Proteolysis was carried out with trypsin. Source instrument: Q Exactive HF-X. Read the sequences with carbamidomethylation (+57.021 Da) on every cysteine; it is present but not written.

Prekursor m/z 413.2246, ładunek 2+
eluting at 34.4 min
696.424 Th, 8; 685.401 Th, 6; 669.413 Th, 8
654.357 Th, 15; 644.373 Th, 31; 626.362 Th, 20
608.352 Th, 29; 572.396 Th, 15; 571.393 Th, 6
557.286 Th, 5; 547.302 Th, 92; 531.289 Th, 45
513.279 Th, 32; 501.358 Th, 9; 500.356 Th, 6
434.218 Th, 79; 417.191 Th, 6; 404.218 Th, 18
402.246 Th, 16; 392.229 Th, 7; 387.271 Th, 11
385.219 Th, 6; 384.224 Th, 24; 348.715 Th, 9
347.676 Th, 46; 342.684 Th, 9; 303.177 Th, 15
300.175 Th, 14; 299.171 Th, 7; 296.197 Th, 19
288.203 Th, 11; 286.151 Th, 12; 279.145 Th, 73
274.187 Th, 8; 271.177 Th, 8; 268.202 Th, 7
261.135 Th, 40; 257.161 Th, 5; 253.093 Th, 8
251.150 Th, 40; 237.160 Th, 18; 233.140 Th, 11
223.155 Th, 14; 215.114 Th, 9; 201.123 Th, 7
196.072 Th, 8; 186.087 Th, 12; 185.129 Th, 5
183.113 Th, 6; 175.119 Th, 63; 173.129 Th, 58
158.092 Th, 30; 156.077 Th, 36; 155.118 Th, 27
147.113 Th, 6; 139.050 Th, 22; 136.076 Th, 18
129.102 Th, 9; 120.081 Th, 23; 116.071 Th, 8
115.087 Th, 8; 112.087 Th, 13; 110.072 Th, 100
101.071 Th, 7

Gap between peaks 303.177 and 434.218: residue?
The separation is 131.041, consistent with methionine (M) at residue mass 131.040.

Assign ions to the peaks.
175.119 y1 +R; 303.177 y3 +AG; 434.218 y4 +M; 547.302 y5 +I; 342.684 y6^2 +H; 279.145 b2 +[Formyl]-LH; 392.229 b3 +I; 158.092 y1-NH3; 215.114 y2-NH3; 286.151 y3-NH3; 417.191 y4-NH3; 261.135 b2-H2O; 251.150 a2; 404.218 prec-H2O^2; 110.072 imm H; 112.087 imm R-NH3

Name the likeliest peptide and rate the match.
[Formyl]-LHIMAGR (prob. 90%)

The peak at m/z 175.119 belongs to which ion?
m/z 175.119 is assigned as y1, that is, the last residue (R), charge 1+.

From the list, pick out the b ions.
b2 and b3.